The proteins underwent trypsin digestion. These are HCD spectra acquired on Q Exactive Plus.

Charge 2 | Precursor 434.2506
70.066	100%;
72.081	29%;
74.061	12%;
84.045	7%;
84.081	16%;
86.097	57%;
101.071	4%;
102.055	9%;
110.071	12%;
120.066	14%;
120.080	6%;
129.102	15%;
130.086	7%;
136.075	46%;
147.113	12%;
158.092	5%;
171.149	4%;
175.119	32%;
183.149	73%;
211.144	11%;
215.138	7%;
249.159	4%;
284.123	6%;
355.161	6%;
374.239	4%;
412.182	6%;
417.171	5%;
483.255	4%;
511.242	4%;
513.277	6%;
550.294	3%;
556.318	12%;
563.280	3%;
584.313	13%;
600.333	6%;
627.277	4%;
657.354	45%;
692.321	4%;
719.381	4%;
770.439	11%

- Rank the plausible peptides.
  * PIGPEQVK - 98%

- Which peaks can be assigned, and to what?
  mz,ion
70.07,P immonium
72.08,V immonium
84.05,E-H2O immonium
84.08,K-NH3 immonium
86.10,L/I immonium
101.07,Q immonium
102.06,E immonium
129.10,y(1)-H2O
130.09,y(1)-NH3
147.11,y(1)
183.15,a(2)
211.14,b(2)
284.12,internal GPE
355.16,internal PEQ
374.24,y(3)
412.18,internal GPEQ
600.33,y(5)
657.35,y(6)
770.44,y(7)